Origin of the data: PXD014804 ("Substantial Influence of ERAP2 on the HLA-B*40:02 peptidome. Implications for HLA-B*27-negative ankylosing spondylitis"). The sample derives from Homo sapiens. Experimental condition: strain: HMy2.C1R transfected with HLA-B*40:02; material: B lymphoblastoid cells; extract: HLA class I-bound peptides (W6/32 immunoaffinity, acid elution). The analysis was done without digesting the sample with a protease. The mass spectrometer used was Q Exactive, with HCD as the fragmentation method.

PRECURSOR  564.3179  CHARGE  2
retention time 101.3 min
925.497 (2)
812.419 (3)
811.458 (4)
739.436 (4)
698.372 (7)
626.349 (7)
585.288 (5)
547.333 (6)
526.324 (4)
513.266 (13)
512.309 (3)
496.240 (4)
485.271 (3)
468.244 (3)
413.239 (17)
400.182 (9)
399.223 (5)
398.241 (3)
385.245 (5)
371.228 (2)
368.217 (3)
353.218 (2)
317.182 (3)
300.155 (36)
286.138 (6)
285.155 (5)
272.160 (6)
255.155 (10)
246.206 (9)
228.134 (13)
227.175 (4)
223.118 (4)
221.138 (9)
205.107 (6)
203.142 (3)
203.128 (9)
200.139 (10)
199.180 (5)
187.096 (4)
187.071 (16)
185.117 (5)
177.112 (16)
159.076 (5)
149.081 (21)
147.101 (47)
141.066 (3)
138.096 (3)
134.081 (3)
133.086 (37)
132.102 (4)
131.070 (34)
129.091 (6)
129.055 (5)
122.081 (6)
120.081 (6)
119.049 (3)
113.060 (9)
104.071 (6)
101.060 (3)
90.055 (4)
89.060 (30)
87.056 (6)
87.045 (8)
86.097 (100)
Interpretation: GEIIIDGINIA (firm)
Modifications: none
Elemental formula: C50H86N12O17
Theoretical neutral mass: 1126.6234 Da
Share of listed intensity explained: 39%
Backbone bonds with an ion: 8 of 10
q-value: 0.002
Protein: Multidrug resistance-associated protein 1 (ABCC1, P33527)
Position in protein: 1349-1359
Organism: Homo sapiens
Marked peaks: 86.097 [Imm-L/I], 300.155 [b3], 413.239 [b4], 187.071 [b2], 400.182 [DGIN internal], 698.372 [b7], 286.138 [IDG internal], 272.160 [a3], 87.056 [Imm-N], 159.076 [a2], 385.245 [a4], 585.288 [y6-NH3], 399.223 [IIDG internal], 285.155 [GIN internal], 90.055 [y1], 526.324 [b5], 811.458 [b8], 203.142 [y2], 317.182 [y3], 398.241 [GINI internal], 925.497 [b9]